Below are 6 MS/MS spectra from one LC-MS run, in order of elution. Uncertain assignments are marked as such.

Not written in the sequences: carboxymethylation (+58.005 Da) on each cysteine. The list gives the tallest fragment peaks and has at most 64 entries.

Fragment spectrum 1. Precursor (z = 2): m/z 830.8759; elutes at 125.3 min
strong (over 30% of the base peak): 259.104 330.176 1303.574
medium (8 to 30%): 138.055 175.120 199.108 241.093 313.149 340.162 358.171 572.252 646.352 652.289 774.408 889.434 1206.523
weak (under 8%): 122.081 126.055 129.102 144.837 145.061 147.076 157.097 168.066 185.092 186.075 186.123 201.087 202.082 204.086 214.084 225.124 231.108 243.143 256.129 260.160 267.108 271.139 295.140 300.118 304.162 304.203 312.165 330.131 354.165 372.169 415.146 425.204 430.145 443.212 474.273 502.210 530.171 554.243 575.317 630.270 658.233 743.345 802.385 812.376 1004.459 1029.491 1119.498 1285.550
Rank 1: SGGGVPSDDDQATGLER
Confidence: near certain
Theoretical neutral mass: 1659.7336 Da | Explained intensity: 70% | From protein: Cytochrome c oxidase subunit 5B, mitochondrial (COX5B, F7IRX3) | Protein positions: 86-102
Assignments: internal GV-CO at 129.102, b2 at 145.061, internal GV at 157.097, y1 at 175.120, internal PS at 185.092, b3 at 202.082, a4 at 231.108, b4-H2O at 241.093, b4 at 259.104, internal GGGV at 271.139, internal PSD at 300.118, y2 at 304.162, a5 at 330.176, b5-H2O at 340.162, b5 at 358.171, internal PSDD at 415.146, y4 at 474.273, internal PSDDD at 530.171, y5 at 575.317, y6 at 646.352, y12++ at 652.289, internal PSDDDQ at 658.233, y7 at 774.408, y8 at 889.434, y9 at 1004.459, y10 at 1119.498, y11 at 1206.523, y12-H2O at 1285.550, y12 at 1303.574

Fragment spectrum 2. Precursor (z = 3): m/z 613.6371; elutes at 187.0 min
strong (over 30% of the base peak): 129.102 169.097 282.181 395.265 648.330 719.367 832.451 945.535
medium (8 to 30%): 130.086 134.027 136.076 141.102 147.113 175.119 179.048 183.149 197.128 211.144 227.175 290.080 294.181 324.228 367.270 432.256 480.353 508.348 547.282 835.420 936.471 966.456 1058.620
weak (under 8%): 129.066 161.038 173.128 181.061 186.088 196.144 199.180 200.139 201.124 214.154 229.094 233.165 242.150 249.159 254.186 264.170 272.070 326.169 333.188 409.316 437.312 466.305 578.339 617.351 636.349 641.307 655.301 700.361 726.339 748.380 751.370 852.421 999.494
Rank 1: QLTSQDAKPTCLAEFK with an M+1 precursor
Confidence: likely
Assignments: y1-H2O at 129.102, y1-NH3 at 130.086, y1 at 147.113, a2 at 214.154, b2 at 242.150, y2 at 294.181, b3-NH3 at 326.169, b6-H2O at 655.301, b7-H2O at 726.339, y8 at 966.456

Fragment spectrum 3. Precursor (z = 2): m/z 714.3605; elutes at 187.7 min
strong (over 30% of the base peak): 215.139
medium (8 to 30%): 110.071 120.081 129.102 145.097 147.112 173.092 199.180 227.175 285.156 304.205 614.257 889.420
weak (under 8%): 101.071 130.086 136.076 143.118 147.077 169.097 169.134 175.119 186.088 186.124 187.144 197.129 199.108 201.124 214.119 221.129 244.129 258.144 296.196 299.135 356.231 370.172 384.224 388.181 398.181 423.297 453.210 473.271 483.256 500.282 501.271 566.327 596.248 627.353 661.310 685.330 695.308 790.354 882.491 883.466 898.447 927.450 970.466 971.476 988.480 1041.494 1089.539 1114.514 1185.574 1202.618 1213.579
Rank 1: TAASGIPYHSEVPV
Confidence: near certain
Theoretical neutral mass: 1426.7092 Da | Explained intensity: 51% | From protein: Spectrin beta chain (SPTBN1, U3CSG0) | Protein positions: 2242-2255
Assignments: Imm-H at 110.071, Imm-Y at 136.076, a2 at 145.097, b2 at 173.092, y2-H2O at 197.129, y2 at 215.139, b3 at 244.129, internal SGI at 258.144, y3-H2O at 296.196, b5-H2O at 370.172, b5 at 388.181, internal PYH at 398.181, internal HSEV at 453.210, a6 at 473.271, b6-H2O at 483.256, b6 at 501.271, internal PYHSE at 614.257, b9 at 898.447, y8 at 927.450, b11 at 1114.514, b12 at 1213.579

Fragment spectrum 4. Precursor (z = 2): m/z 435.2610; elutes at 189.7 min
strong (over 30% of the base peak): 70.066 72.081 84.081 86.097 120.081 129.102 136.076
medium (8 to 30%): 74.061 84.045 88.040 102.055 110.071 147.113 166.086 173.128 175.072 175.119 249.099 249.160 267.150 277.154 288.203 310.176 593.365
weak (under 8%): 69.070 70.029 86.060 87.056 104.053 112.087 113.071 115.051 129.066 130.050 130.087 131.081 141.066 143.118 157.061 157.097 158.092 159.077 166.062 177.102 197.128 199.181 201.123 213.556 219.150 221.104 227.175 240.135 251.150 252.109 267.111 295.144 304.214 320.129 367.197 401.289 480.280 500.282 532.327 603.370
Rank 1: YLLLGYK
Confidence: likely
Assignments: Imm-K-NH3 at 84.081, Imm-L/I at 86.097, y1-H2O at 129.102, y1-NH3 at 130.087, Imm-Y at 136.076, y1 at 147.113, a2 at 249.160, b2 at 277.154, y2 at 310.176, y3 at 367.197, y4 at 480.280, y5 at 593.365

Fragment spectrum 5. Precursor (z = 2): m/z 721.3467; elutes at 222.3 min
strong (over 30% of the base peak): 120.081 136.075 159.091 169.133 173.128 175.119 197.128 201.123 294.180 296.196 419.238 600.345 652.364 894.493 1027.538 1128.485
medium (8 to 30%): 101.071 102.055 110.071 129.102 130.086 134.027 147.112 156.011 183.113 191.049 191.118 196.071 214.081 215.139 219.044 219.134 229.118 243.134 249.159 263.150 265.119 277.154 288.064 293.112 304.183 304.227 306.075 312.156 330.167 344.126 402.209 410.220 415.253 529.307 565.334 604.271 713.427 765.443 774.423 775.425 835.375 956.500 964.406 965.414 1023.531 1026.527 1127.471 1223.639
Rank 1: GCSLEELSSAIFK
Confidence: near certain
Theoretical neutral mass: 1440.6806 Da | Explained intensity: 33%
Assignments: Imm-E at 102.055, Imm-F at 120.081, y1-H2O at 129.102, y1-NH3 at 130.086, y1 at 147.112, a2 at 191.049, b2 at 219.044, y2-NH3 at 277.154, b3-H2O at 288.064, y2 at 294.180, b3 at 306.075, internal SLE-H2O at 312.156, internal SLE at 330.167, y5 at 565.334, y6 at 652.364, y7 at 765.443, y8 at 894.493, b9 at 964.406, y9 at 1023.531, y11 at 1223.639

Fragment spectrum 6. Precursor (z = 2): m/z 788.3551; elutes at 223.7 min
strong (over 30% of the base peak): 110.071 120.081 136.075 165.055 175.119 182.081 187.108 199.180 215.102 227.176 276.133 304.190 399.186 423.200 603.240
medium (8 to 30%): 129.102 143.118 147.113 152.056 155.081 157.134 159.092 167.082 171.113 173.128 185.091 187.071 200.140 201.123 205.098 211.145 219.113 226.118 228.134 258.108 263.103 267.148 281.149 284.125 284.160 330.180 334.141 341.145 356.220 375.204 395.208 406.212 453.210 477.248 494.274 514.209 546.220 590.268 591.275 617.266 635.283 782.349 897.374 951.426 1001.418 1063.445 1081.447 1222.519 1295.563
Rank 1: FFGPGEFDPSVDVY
Confidence: very likely
Theoretical neutral mass: 1574.6929 Da | Explained intensity: 33%
Assignments: Imm-F at 120.081, Imm-Y at 136.075, y1 at 182.081, a2 at 267.148, y2 at 281.149, internal PGE at 284.125, internal PSV at 284.160, internal GEF at 334.141, internal GPGE at 341.145, internal DPSV at 399.186, internal PGEFD at 546.220, b6-H2O at 617.266, b6 at 635.283, b7 at 782.349, b8 at 897.374, b10-H2O at 1063.445, b10 at 1081.447, b12 at 1295.563

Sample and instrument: The study covers Callithrix jacchus and Mus musculus. The study tracks how the protein composition of the postsynaptic density changes during brain development in mice (2 to 12 weeks) and common marmosets (0 to 24 months) using label-free proteomics of purified postsynaptic density fractions. This dataset holds a single marmoset brain run, so it supports no within-dataset comparison. Conditions of this sample: health: normal; time: adult; extract: postsynaptic density fraction. Protein digestion was performed with trypsin. Data were collected with HCD fragmentation on Q Exactive HF-X.